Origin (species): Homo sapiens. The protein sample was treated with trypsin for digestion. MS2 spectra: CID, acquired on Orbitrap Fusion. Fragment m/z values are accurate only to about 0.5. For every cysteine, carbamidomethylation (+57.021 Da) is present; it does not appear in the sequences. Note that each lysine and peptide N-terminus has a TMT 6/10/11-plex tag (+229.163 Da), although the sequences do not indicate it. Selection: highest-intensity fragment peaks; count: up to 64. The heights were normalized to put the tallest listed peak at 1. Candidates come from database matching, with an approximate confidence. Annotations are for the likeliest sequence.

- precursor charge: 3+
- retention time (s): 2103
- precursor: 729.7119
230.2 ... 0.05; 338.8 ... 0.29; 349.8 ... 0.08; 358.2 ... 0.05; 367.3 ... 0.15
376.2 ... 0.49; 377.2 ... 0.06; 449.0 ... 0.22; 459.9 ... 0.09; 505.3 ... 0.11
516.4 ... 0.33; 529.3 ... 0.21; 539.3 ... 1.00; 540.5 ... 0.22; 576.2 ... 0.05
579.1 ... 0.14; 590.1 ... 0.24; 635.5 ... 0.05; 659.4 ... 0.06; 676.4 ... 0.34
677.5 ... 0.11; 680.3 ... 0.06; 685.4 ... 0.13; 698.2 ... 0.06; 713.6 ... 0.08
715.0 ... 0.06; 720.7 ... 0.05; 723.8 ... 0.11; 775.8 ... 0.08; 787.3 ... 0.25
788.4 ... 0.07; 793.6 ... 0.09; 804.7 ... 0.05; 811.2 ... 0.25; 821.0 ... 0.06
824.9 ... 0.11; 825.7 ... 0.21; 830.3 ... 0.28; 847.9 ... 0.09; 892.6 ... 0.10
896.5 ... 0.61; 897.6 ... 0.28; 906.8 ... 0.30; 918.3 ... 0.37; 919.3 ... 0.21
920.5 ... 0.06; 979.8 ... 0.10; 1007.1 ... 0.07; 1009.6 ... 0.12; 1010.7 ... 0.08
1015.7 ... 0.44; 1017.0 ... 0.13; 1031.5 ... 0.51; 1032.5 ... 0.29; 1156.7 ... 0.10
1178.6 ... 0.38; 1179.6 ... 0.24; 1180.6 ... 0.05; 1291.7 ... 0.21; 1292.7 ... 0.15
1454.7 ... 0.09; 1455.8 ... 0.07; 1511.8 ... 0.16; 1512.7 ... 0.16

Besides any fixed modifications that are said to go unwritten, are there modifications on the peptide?
No modification to report.

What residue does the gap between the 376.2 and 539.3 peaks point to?
Observed 163.1, residue mass 163.1, matched to tyrosine (Y).

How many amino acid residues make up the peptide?
Residue count: 14.

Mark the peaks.
539.3 (y2); 896.5 (y5); 1031.5 (b7); 376.2 (y1); 1178.6 (b8); 918.3 (b6); 676.4 (y3); 516.4 (b7++); 906.8 (b13++); 1032.5 (b7 isotope); 338.8 (y3++); 897.6 (y5 isotope); 830.3 (y11++); 787.3 (b5); 1179.6 (b8 isotope); 590.1 (b8++); 540.5 (y2 isotope); 449.0 (y5++); 1291.7 (b9); 919.3 (b6 isotope); 529.3 (b3); 1511.8 (b11); 1512.7 (b11 isotope); 1292.7 (b9 isotope); 367.3 (y4++); 579.1 (y7++); 1009.6 (y6); 824.9 (b12++); 723.8 (prec-H2O+++); 677.5 (y3 isotope); 1156.7 (y7); 459.9 (b6++); 1454.7 (b10); 1010.7 (y6 isotope); 788.4 (b5 isotope); 1455.8 (b10 isotope); 659.4 (y3-NH3); 821.0 (y11-H2O++); 377.2 (y1 isotope); 635.5 (y8++)

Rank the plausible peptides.
PSDEEMLFIYGHYK
Estimated probability: 0.99
Other candidates: none

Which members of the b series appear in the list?
b3, b5, b6, b7, b8, b9, b10, b11, b12 and b13.

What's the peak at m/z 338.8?
m/z 338.8 is y3++: the last 3 residues (HYK), charge 2+.

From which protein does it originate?
Acyl-CoA-binding protein (DBI, P07108), residues 20 to 33.